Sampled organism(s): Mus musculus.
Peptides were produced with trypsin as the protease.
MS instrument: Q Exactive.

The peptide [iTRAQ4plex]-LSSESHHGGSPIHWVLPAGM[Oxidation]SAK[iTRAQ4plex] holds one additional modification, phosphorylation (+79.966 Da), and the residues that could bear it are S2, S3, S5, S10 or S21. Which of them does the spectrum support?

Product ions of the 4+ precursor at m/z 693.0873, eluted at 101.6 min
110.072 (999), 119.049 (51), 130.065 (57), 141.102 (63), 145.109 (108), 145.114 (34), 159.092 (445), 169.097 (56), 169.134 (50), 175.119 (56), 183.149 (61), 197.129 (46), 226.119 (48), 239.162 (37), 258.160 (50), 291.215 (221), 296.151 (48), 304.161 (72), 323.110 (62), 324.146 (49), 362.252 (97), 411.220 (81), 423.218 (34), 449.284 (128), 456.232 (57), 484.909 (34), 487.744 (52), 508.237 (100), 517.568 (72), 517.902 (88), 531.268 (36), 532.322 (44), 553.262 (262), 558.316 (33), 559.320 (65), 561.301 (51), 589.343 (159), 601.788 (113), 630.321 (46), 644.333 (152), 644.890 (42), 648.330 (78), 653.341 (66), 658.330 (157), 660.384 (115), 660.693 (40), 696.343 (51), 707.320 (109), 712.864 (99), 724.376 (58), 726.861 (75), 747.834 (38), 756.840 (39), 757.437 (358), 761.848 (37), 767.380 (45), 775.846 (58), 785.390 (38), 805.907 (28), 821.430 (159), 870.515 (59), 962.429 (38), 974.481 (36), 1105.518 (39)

When tested against b5 at 648.330 and b6 at 785.390, the placement at S10 holds and the placement at S5 does not. b4 at 561.301, b5 at 648.330 and b6 at 785.390 will fit S10 but will not fit S3. The assignment to S10 agrees with b4 at 561.301, b5 at 648.330 and b6 at 785.390, while the assignment to S2 does not. The modification lies on S10, hence [iTRAQ4plex]-LSSESHHGGS[Phospho]PIHWVLPAGM[Oxidation]SAK[iTRAQ4plex].

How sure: 0.90
Explained peaks: 110.072 -> imm H, 141.102 -> internal PA-28, 145.109 -> tag ion, 159.092 -> imm W, 169.097 -> internal PA, 226.119 -> internal PAG, 291.215 -> y1, 296.151 -> internal HW-28, 324.146 -> internal HW, 362.252 -> y2, 411.220 -> y7^2, 449.284 -> y3, 517.568 -> b13^3, 517.902 -> b13^3 iso1, 532.322 -> y4-64, 553.262 -> b10-98^2, 561.301 -> b4, 589.343 -> y5-64, 601.788 -> b11-98^2, 630.321 -> b5-18, 648.330 -> b5, 653.341 -> y5, 658.330 -> b12-98^2, 660.384 -> y6-64, 707.320 -> b12^2, 724.376 -> y6, 726.861 -> b13-98^2, 757.437 -> y7-64, 767.380 -> b6-18, 775.846 -> b13^2, 785.390 -> b6, 821.430 -> y7, 870.515 -> y8-64, 1105.518 -> b10-98